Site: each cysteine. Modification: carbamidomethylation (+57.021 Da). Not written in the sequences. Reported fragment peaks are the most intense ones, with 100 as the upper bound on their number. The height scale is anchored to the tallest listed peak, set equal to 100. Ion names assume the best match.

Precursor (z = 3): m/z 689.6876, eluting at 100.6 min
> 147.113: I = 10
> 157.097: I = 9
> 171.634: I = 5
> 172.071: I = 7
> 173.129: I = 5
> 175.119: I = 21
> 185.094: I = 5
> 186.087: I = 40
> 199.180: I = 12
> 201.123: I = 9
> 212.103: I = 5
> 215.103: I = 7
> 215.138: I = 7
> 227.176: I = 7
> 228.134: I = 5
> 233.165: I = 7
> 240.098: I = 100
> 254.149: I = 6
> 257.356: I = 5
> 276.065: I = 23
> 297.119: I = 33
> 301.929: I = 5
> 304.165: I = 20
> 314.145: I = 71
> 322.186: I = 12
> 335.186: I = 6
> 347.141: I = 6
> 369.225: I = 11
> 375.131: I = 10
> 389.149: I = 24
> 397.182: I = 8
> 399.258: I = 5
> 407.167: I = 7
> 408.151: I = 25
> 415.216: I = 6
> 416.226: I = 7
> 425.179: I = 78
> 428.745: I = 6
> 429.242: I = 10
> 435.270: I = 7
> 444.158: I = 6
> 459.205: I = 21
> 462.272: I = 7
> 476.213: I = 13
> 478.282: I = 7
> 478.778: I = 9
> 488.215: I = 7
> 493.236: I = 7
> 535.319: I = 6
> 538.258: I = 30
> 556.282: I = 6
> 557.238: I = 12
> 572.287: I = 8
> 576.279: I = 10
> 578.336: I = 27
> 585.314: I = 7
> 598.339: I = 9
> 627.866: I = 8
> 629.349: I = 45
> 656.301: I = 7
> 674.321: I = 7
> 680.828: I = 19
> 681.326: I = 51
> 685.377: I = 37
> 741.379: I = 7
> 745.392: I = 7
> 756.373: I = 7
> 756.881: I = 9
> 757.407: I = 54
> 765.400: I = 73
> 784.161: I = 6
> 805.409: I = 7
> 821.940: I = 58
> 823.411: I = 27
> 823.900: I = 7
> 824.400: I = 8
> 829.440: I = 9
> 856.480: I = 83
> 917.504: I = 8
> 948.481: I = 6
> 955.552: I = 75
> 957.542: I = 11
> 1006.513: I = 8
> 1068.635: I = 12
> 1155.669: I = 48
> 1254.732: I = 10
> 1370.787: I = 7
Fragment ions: 175.119: y1; 322.186: y2; 435.270: y3; 629.349: y5; 757.407: y6; 856.480: y7; 428.745: y7(2+); 955.552: y8; 478.282: y8(2+); 1068.635: y9; 1155.669: y10; 578.336: y10(2+); 1254.732: y11; 627.866: y11(2+); 685.377: y12(2+); 765.400: y13(2+); 821.940: y14(2+); 240.098: b2; 297.119: b3; 425.179: b4; 538.258: b5; 756.881: y13-NH3(2+); 407.167: b4-H2O; 408.151: b4-NH3; 212.103: a2; 397.182: a4; 173.129: int(SI-CO); 186.087: int(QG); 201.123: int(SI); 215.103: int(DV); 228.134: int(VQ); 276.065: int(CD); 314.145: int(QGQ); 375.131: int(CDV); 389.149: int(LCD); 399.258: int(VSIV); 415.216: int(DVSI); 459.205: int(GQLC); 488.215: int(LCDV)
Proposed sequence: [Gln->pyro-Glu]-QQGQLCDVSIVVQGHIFR, almost certain
Modified residues: cyclisation to pyroglutamate on the N-terminus | Chemical formula: C90H143N27O27S | Protein's organism: Homo sapiens | Observed mass: 2066.041 Da | Stretches of unproven order: Q1-Q2, G14-H15

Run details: organism=Homo sapiens. Experimental condition: strain: U2OS; treatment: hydroxyurea; time: 2 h; extract: His10-SUMO-2 conjugate purification (denaturing). Proteins were subjected to digestion with trypsin. The method of fragmentation was HCD.